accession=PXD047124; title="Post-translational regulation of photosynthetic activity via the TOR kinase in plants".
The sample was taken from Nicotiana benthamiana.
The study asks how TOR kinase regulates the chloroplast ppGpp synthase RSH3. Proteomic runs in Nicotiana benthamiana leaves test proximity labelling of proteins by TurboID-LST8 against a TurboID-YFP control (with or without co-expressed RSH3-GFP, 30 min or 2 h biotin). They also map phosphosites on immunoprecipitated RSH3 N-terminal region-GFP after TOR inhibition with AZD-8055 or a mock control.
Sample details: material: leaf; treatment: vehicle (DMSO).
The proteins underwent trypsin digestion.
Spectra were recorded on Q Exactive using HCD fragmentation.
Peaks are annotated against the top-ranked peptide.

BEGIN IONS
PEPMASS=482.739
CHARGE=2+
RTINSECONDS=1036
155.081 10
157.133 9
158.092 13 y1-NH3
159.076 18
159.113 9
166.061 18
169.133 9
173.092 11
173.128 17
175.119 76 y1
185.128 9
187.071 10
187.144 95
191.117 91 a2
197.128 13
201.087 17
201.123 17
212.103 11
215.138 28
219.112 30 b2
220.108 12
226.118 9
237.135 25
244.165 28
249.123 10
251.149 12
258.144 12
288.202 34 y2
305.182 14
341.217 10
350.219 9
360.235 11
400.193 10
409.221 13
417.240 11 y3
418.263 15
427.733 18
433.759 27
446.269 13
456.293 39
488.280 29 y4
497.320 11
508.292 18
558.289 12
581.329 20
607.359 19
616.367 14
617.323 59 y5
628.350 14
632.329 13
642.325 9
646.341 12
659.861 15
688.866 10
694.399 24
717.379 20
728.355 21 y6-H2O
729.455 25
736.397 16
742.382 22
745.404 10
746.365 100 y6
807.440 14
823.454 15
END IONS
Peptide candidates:
#1 AFEEAELR (prob. 99%)
Calculated mass: 963.4662 Da | Intensity explained: 34% | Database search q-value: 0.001 | Precursor neutral mass: 963.463 Da | Order not fixed by the main ion series: A1-F2